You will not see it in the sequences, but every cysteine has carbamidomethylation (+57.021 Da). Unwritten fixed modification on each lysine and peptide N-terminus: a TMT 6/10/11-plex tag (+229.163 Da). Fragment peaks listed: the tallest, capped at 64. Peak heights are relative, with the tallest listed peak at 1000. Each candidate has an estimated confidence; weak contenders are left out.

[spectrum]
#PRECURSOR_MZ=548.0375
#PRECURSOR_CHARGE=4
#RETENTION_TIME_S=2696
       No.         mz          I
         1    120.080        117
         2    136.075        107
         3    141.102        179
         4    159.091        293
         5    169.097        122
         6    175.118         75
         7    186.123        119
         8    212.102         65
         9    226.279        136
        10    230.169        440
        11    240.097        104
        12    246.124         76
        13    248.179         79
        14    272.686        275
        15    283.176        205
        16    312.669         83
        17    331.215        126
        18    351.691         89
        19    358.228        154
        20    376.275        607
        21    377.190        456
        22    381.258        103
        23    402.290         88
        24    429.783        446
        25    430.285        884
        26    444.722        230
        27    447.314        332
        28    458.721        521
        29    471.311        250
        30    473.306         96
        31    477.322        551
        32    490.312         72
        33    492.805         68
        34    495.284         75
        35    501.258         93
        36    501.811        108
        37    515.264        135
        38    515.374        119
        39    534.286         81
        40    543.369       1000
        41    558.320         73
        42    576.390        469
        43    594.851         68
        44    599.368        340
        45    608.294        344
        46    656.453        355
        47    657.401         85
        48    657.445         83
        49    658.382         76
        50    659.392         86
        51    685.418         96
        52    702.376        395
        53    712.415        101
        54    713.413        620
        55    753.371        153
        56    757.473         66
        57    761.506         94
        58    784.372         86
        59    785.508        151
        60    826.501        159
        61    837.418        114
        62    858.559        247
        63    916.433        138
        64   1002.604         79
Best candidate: QHEEYIADMALDPAK, near certain, 99%
Mods: only the fixed ones; Calculated monoisotopic mass: 2188.1240 Da; Mass error: -1.4 ppm; Cleavages seen: 11 of 14; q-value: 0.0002; Protein match: WD repeat-containing protein 55 (WDR55, Q9H6Y2); Position in protein: 166-180; Neutral mass: 2188.121 Da
Peaks accounted for:
376.28 → y1
447.31 → y2
272.69 → y3^2
659.39 → y4
358.23 → b1
495.28 → b2
312.67 → b3^2
753.37 → b4
377.19 → b4^2
916.43 → b5
458.72 → b5^2
515.26 → b6^2
608.29 → b8^2
430.29 → y2-17
136.08 → imm(Y)
230.17 → tag ion

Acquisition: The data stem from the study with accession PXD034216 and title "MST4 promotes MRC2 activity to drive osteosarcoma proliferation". Source species: Homo sapiens. Conditions of this sample: strain: SaOS-2; material: osteosarcoma cells; tmt mix: MST4 overexpression and empty vector control, three replicates each. Digested with trypsin. The instrument was Orbitrap Fusion, and the fragmentation method was HCD.